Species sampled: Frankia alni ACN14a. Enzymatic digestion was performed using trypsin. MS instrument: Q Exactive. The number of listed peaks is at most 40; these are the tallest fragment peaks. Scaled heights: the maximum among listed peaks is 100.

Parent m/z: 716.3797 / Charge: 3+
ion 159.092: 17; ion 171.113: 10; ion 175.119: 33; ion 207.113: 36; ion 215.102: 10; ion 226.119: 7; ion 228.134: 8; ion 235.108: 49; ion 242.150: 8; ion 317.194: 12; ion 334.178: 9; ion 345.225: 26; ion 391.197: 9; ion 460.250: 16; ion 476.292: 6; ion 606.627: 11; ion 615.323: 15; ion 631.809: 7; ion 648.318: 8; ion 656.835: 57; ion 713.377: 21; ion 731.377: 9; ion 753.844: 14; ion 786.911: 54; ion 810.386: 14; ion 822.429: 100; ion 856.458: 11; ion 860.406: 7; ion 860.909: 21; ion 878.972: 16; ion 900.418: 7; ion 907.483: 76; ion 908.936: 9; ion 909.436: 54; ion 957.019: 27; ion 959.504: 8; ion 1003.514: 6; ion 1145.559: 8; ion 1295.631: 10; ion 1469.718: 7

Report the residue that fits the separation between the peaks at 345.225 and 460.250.
The gap equals 115.025 and corresponds to aspartate (D), which has a residue mass of 115.027.

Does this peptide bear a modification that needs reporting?
No reportable modification.

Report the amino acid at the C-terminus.
It is arginine (R).

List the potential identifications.
YAVGIAFLPQVAGERDDAVR (prob. 0.99)

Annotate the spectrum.
171.113,AV internal
175.119,y1
207.113,a2
226.119,PQ internal
228.134,QV internal
235.108,b2
242.150,GIA internal
334.178,b3
345.225,y3
391.197,b4
460.250,y4
648.318,y12-NH3 2+
656.835,y12 2+
713.377,y13 2+
731.377,y6
786.911,y14 2+
822.429,y15 2+
878.972,y16 2+
900.418,y8-NH3
907.483,y17 2+
957.019,y18 2+
1295.631,y12-NH3

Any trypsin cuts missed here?
The peptide has 1, after R15.